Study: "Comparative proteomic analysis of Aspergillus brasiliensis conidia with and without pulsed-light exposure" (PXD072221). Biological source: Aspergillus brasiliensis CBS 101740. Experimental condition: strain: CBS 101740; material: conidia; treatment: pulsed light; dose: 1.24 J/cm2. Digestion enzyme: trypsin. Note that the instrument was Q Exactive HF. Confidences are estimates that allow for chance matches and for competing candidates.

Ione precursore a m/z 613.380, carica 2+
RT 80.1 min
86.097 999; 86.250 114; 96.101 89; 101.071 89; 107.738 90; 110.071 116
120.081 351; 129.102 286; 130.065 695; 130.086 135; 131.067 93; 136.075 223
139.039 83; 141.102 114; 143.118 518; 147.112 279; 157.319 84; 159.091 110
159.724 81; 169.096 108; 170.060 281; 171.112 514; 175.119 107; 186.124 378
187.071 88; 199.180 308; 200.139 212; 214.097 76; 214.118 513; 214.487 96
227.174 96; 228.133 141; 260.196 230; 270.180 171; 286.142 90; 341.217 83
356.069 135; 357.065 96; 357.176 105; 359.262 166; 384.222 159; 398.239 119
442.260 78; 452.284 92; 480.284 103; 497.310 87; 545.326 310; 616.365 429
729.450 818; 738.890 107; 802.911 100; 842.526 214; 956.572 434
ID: GLVNILAGEVLK
ID confidence: firm
Runners-up: none close
Share of listed intensity explained: 67%
Bond coverage: 9 of 11
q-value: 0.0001
Stretches of unproven order: G1-L2, G8-E9
What each peak is: y1 147.112, y2 260.196, y3 359.262, y5 545.326, y6 616.365, y7 729.450, y8 842.526, y9 956.572, b2 171.112, b3 270.180, b4 384.222, b5 497.310, y1-H2O 129.102, y1-NH3 130.086, b5-NH3 480.284, a2 143.118, int(VN-CO) 186.124, int(GE) 187.071, int(IL-CO) 199.180, int(NI-CO) 200.139, int(VN) 214.118, int(IL) 227.174, int(NI) 228.133, int(NIL) 341.217, int(AGEV) 357.176, imm L/I 86.097